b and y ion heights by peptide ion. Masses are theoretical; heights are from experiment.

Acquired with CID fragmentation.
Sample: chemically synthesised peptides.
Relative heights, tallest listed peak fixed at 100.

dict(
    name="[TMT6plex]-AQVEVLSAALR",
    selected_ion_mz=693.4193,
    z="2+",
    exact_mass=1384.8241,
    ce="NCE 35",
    peak_mz=[288.203, 301.207, 315.700, 359.240, 429.266, 430.277, 517.309, 528.334, 630.393, 657.377, 729.462, 756.445, 858.504, 869.529, 956.561, 957.573, 1027.599, 1085.631, 1098.636, 1211.720],
    relInt=[2, 42, 2, 14, 62, 16, 26, 39, 34, 100, 61, 72, 67, 48, 24, 71, 28, 62, 57, 39],
    ann=["y2", "b1", "y6²⁺", "y3", "b2", "y4", "y5", "b3", "y6", "b4", "y7", "b5", "y8", "b6", "b7", "y9", "b8", "y10", "b9", "b10"]
)

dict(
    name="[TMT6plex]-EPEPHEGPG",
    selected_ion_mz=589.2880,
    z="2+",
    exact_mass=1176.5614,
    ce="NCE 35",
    peak_mz=[173.092, 230.114, 248.611, 359.213, 361.659, 410.214, 456.266, 474.735, 496.215, 503.246, 551.772, 585.308, 593.268, 682.361, 819.420, 948.462, 1005.484],
    relInt=[8, 12, 3, 71, 2, 36, 13, 69, 13, 100, 79, 5, 2, 13, 53, 12, 12],
    ann=["y2", "y3", "y5²⁺", "b1", "y7²⁺", "b5²⁺", "b2", "b6²⁺", "y5", "b7²⁺", "b8²⁺", "b3", "y6", "b4", "b5", "b6", "b7"]
)

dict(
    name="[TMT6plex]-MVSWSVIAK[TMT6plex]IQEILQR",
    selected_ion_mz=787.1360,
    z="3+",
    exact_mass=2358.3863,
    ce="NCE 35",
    peak_mz=[303.178, 361.211, 416.262, 460.279, 529.346, 547.311, 628.898, 658.388, 664.417, 720.959, 730.939, 733.390, 770.493, 814.009, 820.422, 851.510, 899.531, 907.049, 916.031, 919.491, 950.565, 972.573, 1000.099, 1029.115, 1032.575, 1093.145, 1103.612, 1256.789, 1327.826, 1440.910],
    relInt=[4, 24, 9, 20, 40, 16, 13, 13, 29, 29, 73, 16, 22, 38, 18, 24, 31, 22, 100, 24, 40, 60, 25, 36, 16, 35, 75, 9, 13, 7],
    ann=["y2", "b1", "y3", "b2", "y4", "b3", "y8²⁺", "y5", "y9²⁺", "y10²⁺", "b9²⁺", "b4", "y11²⁺", "y12²⁺", "b5", "b11²⁺", "y7", "y13²⁺", "b12²⁺", "b6", "y14²⁺", "b13²⁺", "y15²⁺", "b14²⁺", "b7", "b15²⁺", "b8", "y8", "y9", "y10"]
)

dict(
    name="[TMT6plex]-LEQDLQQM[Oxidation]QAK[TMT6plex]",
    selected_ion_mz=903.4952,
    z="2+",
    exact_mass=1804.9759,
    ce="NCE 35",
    peak_mz=[376.276, 472.297, 715.382, 828.466, 850.465, 1091.608],
    relInt=[25, 25, 100, 50, 25, 75],
    ann=["y1", "b2", "b4", "b5", "y5", "y7"]
)

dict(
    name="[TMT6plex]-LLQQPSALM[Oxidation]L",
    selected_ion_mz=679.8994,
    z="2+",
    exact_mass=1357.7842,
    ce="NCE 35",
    peak_mz=[279.137, 343.254, 392.221, 456.338, 463.258, 550.291, 584.397, 647.343, 712.456, 775.402, 896.540, 903.460, 967.577, 1016.544, 1080.661],
    relInt=[23, 6, 17, 17, 6, 6, 20, 100, 91, 11, 14, 11, 40, 9, 57],
    ann=["y2", "b1", "y3", "b2", "y4", "y5", "b3", "y6", "b4", "y7", "b6", "y8", "b7", "y9", "b8"]
)